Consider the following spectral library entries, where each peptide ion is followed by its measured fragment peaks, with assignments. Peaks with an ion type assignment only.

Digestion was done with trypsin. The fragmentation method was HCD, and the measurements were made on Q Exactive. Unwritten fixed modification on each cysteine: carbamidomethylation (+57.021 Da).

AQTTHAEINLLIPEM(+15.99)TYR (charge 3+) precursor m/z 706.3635
175.119|8 <y1>
199.108|5 <internal PE-CO>
200.103|8 <b2>
227.103|7 <internal PE>
228.134|8 <internal IN>
283.140|8 <b3-H2O>
374.685|9 <y6-CH4SO²⁺>
406.684|41 <y6²⁺>
474.731|7 <b9-H2O²⁺>
475.224|5 <b9-NH3²⁺>
483.736|23 <b9²⁺>
522.267|13 <y4-CH4SO>
540.279|16 <b10²⁺>
586.264|7 <y4>
610.295|8 <b6>
651.313|7 <y5-CH4SO>
715.307|8 <y5>
739.336|18 <b7>
748.362|100 <y6-CH4SO>
812.361|98 <y6>
852.421|18 <b8>
861.446|20 <y7-CH4SO>
925.444|21 <y7>
966.464|60 <b9>
974.533|7 <y8-CH4SO>
1038.530|6 <y8>
1079.548|48 <b10>
1192.632|22 <b11>
Est. probability: 99%